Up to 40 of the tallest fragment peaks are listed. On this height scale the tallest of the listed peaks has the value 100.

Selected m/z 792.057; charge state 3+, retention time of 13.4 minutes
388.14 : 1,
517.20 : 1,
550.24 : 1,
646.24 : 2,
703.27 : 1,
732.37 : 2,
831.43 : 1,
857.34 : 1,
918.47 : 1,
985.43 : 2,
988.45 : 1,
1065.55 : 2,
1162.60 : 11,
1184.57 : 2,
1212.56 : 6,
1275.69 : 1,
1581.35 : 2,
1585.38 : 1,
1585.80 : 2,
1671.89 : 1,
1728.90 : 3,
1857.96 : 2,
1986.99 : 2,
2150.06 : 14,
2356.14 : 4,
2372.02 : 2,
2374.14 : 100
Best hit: SHYEEGPGKNLPFSVENKWR, 0.99
Mods: none
Chemical formula: C107H156N30O32
Calculated monoisotopic mass: 2373.1502 Da
Cleavages seen: 13 of 19
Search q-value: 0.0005
Protein: Cytochrome c oxidase subunit 7C, mitochondrial (Cox7c, P17665)
Order taken from the database: S1-H2, P7-G8, E16-R20
Fragment ions:
y5: 732.37
y6: 831.43
y7: 918.47
y8: 1065.55
y9: 1162.60
y10: 1275.69
y14: 1671.89
y15: 1728.90
y16: 1857.96
y17: 1986.99
y18: 2150.06
b4: 517.20
b5: 646.24
b6: 703.27
b8: 857.34
b9: 985.43
b10^2+: 550.24
b11: 1212.56
a11: 1184.57
precursor: 2374.14

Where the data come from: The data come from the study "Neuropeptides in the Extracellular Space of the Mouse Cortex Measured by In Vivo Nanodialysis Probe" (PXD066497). The sample under study is from Mus musculus. Undigested sample; no protease applied. Data were collected on timsTOF Pro.